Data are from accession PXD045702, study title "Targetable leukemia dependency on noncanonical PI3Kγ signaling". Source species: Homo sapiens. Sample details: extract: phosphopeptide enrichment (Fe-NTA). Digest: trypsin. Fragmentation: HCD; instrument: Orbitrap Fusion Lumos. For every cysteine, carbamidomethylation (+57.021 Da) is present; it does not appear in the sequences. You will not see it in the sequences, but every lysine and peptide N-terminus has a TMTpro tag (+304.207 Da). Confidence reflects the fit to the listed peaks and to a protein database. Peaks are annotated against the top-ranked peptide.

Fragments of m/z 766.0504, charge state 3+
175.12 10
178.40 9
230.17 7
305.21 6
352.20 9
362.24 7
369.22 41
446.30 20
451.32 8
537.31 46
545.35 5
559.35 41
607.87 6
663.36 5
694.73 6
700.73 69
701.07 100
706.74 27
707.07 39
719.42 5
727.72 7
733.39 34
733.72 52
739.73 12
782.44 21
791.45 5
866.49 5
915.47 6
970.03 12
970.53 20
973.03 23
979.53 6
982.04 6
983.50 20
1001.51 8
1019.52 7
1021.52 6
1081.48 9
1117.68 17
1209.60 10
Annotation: {"175.12": "y1", "369.22": "y3", "537.31": "y5", "362.24": "b1", "446.30": "b3++", "1117.68": "b5", "559.35": "b5++", "607.87": "b6++", "352.20": "y3-NH3", "663.36": "y7-H3PO4", "1081.48": "y11-H3PO4", "719.42": "b9-H3PO4++", "915.47": "b13-H3PO4++", "733.39": "precursor-H3PO4+++", "305.21": "intact tag", "733.72": "precursor-H3PO4+++ isotope"}
What it could be:
* GPKPEPPGS[Phospho]GS[Phospho]PAPPR [very high, 99%]
Modified residues: phosphorylation on S9 and phosphorylation on S11
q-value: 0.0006
Protein: G patch domain-containing protein 8 (GPATCH8, Q9UKJ3)
Position in protein: 730-745
Taxon: Homo sapiens
Order taken from the database: P2-K3, P4-E5, P7-S11, P12-A13